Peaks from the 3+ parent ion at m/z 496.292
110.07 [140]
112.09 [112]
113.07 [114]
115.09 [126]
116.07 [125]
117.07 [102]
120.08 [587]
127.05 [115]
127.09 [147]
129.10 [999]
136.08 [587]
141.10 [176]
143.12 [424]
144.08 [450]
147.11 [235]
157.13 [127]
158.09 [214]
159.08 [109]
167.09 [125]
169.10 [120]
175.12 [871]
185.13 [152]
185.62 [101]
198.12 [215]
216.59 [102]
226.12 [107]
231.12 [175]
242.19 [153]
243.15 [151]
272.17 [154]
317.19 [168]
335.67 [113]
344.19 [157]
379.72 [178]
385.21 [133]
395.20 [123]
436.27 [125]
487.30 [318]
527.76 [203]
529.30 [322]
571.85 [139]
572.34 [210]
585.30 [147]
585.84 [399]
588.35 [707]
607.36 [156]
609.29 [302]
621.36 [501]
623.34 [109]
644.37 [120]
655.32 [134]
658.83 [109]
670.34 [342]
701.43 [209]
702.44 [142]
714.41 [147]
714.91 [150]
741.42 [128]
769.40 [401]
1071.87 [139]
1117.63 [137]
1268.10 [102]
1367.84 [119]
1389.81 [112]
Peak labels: {"y1 +R": 175.12, "y3 +AA": 317.19, "y5 +GL": 487.30, "y6 +T": 588.35, "y7 +I": 701.43, "y11": 1117.63, "b2(2+) +[Carbamidomethyl]-RR": 185.62, "b5(2+) +PYG": 344.19, "b9(2+)": 529.30, "b10(2+) +L": 585.84, "b11(2+) +A": 621.36, "y1-NH3": 158.09, "b5-NH3": 670.34, "b5-NH3(2+)": 335.67, "b6-NH3": 769.40, "b6-NH3(2+)": 385.21, "imm R-NH3": 112.09, "imm Y": 136.08}
Proposed peptides:
#1 [Carbamidomethyl]-RRPYGVITGLAAR (65%)
#2 none of these (35%)

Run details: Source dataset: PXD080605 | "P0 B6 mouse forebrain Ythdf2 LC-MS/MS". Species: Mus musculus. Sample details: strain: C57BL/6; material: forebrain; time: postnatal day 0; genotype: Mettl14 conditional knockout (Nestin-Cre); treatment: Ythdf2 antibody pull-down; extract: co-immunoprecipitation, in-gel digest. Proteins were proteolysed with trypsin. Data were collected with HCD fragmentation on Q Exactive Plus.